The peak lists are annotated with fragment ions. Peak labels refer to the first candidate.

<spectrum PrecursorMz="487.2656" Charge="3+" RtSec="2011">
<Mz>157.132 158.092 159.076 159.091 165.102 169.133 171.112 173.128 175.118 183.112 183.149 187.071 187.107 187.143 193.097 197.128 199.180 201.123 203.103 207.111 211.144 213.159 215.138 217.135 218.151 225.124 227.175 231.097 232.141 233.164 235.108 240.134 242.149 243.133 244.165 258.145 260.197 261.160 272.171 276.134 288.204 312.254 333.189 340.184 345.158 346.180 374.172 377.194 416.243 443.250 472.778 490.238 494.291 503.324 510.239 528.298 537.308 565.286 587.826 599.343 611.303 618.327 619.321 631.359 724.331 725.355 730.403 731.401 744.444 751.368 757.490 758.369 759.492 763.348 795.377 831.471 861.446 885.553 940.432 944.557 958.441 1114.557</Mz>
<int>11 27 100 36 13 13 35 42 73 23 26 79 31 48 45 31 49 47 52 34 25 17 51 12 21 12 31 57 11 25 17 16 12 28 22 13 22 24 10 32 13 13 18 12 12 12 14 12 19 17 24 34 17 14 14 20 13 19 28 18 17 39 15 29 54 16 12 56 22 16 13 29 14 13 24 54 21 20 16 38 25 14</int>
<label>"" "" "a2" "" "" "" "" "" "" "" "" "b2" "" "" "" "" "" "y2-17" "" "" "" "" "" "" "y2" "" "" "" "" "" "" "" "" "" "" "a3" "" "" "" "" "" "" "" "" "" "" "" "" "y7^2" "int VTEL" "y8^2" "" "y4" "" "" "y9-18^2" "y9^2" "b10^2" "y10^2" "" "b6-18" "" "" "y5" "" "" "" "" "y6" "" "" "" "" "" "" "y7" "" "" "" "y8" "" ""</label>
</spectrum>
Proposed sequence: DAVTELSLHYLAK
Probability: 0.99
Molecular formula: C66H106N16O21 | Calculated monoisotopic mass: 1458.7718 Da | Bonds covered: 10 of 12 | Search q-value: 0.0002 | Observed mass: 1458.775 Da

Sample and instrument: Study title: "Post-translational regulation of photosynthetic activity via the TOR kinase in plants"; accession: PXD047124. The origin of the sample is Nicotiana benthamiana. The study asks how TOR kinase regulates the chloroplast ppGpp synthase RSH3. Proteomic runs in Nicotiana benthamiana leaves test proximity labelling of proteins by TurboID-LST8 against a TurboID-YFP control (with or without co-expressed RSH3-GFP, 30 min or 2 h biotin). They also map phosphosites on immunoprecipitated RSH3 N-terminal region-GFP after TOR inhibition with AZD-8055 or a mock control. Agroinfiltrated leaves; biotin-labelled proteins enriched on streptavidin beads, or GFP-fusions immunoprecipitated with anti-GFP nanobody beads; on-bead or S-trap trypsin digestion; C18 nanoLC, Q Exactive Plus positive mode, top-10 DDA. Conditions of this sample: material: leaf; treatment: biotin labelling; time: 30 min; extract: streptavidin enrichment of biotinylated proteins. The digestion used trypsin. Note that fragmentation was by HCD.